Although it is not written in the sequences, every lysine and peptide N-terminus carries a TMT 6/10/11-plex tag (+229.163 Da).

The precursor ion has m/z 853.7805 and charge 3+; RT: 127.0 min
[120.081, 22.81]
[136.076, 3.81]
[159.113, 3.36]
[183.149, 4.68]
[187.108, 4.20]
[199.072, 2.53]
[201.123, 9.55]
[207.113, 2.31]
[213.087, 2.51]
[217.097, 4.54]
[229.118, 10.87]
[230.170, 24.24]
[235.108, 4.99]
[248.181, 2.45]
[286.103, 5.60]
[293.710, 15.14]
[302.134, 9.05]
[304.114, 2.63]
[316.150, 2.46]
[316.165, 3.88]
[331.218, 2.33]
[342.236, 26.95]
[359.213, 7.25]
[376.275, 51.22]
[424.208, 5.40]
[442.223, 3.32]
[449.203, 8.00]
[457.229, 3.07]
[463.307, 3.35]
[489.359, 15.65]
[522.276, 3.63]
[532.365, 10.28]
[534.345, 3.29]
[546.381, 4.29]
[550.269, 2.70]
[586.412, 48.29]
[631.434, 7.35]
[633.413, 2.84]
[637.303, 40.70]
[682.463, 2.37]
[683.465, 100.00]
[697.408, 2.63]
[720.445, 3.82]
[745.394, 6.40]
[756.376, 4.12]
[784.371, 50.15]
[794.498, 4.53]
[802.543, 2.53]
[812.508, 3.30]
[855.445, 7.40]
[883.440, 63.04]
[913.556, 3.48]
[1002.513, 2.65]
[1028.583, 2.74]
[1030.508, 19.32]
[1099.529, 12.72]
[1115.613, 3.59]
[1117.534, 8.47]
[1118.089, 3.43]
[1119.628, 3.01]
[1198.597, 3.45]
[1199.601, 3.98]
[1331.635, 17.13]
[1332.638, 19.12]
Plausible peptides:
- EYDFVFSVDISDTEPPIK (0.99)
Modifications: only the fixed ones
Calculated mass: 2558.3198 Da
Precursor error: -0.0 ppm
Explained intensity: 88%
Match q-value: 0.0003
Protein's organism: Drosophila melanogaster
Measured neutral mass: 2558.320 Da
Residues the ladder does not order: V8-D9
Interpreted peaks:
[120.081, 22.81] imm(F)
[136.076, 3.81] imm(Y)
[159.113, 3.36] internal SV-CO
[183.149, 4.68] unknown
[187.108, 4.20] internal SV
[199.072, 2.53] unknown
[201.123, 9.55] internal IS
[207.113, 2.31] internal FS-CO
[213.087, 2.51] unknown
[217.097, 4.54] internal FS-H2O
[229.118, 10.87] internal DI
[230.170, 24.24] cleaved tag
[235.108, 4.99] internal FS
[248.181, 2.45] unknown
[286.103, 5.60] internal SDT-H2O
[293.710, 15.14] y(3)++
[302.134, 9.05] internal SVD
[304.114, 2.63] internal SDT
[316.150, 2.46] internal DIS
[316.165, 3.88] unknown
[331.218, 2.33] a(1)+
[342.236, 26.95] y(4)++
[359.213, 7.25] b(1)+
[376.275, 51.22] y(1)+
[424.208, 5.40] unknown
[442.223, 3.32] unknown
[449.203, 8.00] internal FSVD
[457.229, 3.07] unknown
[463.307, 3.35] unknown
[489.359, 15.65] y(2)+
[522.276, 3.63] b(2)+
[532.365, 10.28] unknown
[534.345, 3.29] unknown
[546.381, 4.29] unknown
[550.269, 2.70] unknown
[586.412, 48.29] y(3)+
[631.434, 7.35] unknown
[633.413, 2.84] unknown
[637.303, 40.70] b(3)+
[682.463, 2.37] unknown
[683.465, 100.00] y(4)+
[697.408, 2.63] unknown
[720.445, 3.82] unknown
[745.394, 6.40] unknown
[756.376, 4.12] a(4)+
[784.371, 50.15] b(4)+
[794.498, 4.53] y(5)-H2O+
[802.543, 2.53] unknown
[812.508, 3.30] y(5)+
[855.445, 7.40] a(5)+
[883.440, 63.04] b(5)+
[913.556, 3.48] y(6)+
[1002.513, 2.65] a(6)+
[1028.583, 2.74] y(7)+
[1030.508, 19.32] b(6)+
[1099.529, 12.72] b(7)-H2O+
[1115.613, 3.59] y(8)+
[1117.534, 8.47] b(7)+
[1118.089, 3.43] unknown
[1119.628, 3.01] unknown
[1198.597, 3.45] b(8)-H2O+
[1199.601, 3.98] b(8)-H2O+ M+1
[1331.635, 17.13] b(9)+
[1332.638, 19.12] b(9)+ M+1

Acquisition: In terms of species, the sample is from Drosophila melanogaster. Enzyme: trypsin. Instrument = Orbitrap Fusion; fragmentation = HCD.